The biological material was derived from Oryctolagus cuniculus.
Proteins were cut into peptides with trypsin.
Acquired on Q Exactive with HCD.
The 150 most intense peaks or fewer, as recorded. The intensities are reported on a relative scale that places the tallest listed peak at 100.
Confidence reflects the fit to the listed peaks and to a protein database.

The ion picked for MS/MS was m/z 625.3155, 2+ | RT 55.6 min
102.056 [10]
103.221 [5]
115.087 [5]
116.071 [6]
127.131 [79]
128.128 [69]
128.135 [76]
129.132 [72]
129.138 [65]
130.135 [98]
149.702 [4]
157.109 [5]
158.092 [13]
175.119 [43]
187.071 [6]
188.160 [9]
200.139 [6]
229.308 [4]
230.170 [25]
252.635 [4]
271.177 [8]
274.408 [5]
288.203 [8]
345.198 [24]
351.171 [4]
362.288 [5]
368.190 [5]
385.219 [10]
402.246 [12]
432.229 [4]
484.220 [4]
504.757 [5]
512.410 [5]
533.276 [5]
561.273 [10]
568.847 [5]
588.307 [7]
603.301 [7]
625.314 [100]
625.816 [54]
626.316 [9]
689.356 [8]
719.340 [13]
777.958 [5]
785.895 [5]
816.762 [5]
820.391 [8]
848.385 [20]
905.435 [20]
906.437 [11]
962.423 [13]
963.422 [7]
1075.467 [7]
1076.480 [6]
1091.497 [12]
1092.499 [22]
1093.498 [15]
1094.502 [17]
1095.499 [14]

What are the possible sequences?
[+229.1629]-DSETGENIR (prob. 99%)

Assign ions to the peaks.
102.056 = imm E; 127.131 = reporter; 128.128 = reporter; 128.135 = reporter; 129.132 = reporter; 129.138 = reporter; 130.135 = reporter; 157.109 = y1-H2O+; 158.092 = y1-NH3+; 175.119 = y1+; 187.071 = internal GE; 230.170 = intact tag; 271.177 = y2-NH3+; 288.203 = y2+; 345.198 = b1+; 385.219 = y3-NH3+; 402.246 = y3+; 432.229 = b2+; 533.276 = a3+; 561.273 = b3+; 588.307 = y5+; 625.314 = precursor++; 625.816 = precursor++ iso1; 626.316 = precursor++ iso2; 689.356 = y6+; 719.340 = b5+; 820.391 = a6+; 848.385 = b6+; 905.435 = y8+; 906.437 = y8+ iso1; 962.423 = b7+; 963.422 = b7+ iso1

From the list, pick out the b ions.
b1, b2, b3, b5, b6 and b7.

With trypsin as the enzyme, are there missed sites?
It has none.

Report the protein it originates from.
Stress-70 protein, mitochondrial (HSPA9, G1SRF7), residues 626 to 634.